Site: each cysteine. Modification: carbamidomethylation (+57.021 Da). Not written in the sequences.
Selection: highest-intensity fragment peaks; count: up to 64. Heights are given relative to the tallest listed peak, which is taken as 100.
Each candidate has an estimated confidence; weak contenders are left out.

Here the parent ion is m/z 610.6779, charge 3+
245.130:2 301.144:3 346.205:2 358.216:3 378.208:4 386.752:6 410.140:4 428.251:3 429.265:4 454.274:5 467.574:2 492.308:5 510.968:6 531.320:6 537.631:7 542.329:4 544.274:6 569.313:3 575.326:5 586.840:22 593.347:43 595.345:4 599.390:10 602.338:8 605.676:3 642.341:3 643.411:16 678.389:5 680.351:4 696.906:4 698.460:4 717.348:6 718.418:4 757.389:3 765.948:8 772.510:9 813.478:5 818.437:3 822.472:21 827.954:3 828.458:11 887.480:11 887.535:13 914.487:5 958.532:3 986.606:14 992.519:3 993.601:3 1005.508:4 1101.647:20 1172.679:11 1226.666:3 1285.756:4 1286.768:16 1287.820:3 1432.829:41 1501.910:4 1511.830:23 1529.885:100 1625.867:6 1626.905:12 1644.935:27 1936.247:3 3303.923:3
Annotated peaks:
mz,ion
531.320,y4+
772.510,y6+ +KL
386.752,y6++
887.535,y7+ +D
986.606,y8+ +V
1101.647,y9+ +D
1172.679,y10+ +A
586.840,y10++
1285.756,y11+ +L
1432.829,y12+ +F
1529.885,y13+ +P
822.472,y14++ +N
828.458,b15++
1626.905,y14-NH3+
245.130,internal PF
358.216,internal PFL
Possible peptides:
1) SVNPFLADVDKLKLDR - firm
Modifications: none
Elemental formula: C82H136N22O25
Calculated mass: 1829.0047 Da
Bond coverage: 11 of 15
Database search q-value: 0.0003
Protein match: Cytoskeleton-associated protein 5 (Ckap5, A2AGT5)
Protein positions: 474-489
Organism: Mus musculus
Observed mass: 1829.012 Da
Residues the ladder does not order: S1-V2, K11-L12, K13-D15

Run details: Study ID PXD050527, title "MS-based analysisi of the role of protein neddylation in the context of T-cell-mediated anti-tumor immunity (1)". The sample under study is from Mus musculus. Experimental condition: extract: SDS-PAGE lane, in-gel tryptic digest. The proteins had been digested by trypsin. Which instrument? timsTOF Pro.